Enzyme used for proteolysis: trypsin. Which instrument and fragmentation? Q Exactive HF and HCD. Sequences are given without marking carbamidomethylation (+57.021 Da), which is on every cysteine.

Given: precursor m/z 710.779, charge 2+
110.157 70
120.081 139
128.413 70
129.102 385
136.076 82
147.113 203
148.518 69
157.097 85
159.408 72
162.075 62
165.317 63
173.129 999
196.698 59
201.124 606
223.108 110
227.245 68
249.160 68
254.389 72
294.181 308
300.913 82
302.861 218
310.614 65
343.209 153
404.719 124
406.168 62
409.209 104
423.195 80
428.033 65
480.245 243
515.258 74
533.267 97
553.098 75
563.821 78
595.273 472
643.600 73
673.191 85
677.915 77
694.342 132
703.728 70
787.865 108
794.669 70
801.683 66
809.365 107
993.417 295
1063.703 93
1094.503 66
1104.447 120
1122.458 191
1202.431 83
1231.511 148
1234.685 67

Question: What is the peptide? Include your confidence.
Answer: SLEDS[+79.9663]DVDADFK, firm, 99%

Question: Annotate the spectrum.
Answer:
| m/z | ion |
|---|---|
| 147.113 | y1 +K |
| 294.181 | y2 +F |
| 409.209 | y3 +D |
| 480.245 | y4 +A |
| 595.273 | y5 +D |
| 694.342 | y6 +V |
| 809.365 | y7 +D |
| 201.124 | b2 +SL |
| 129.102 | y1-H2O |
| 993.417 | y9-H3PO4 |
| 1122.458 | y10-H3PO4 |
| 1202.431 | y10-H2O |
| 173.129 | a2 |
| 120.081 | Imm-F |

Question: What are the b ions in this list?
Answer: b2.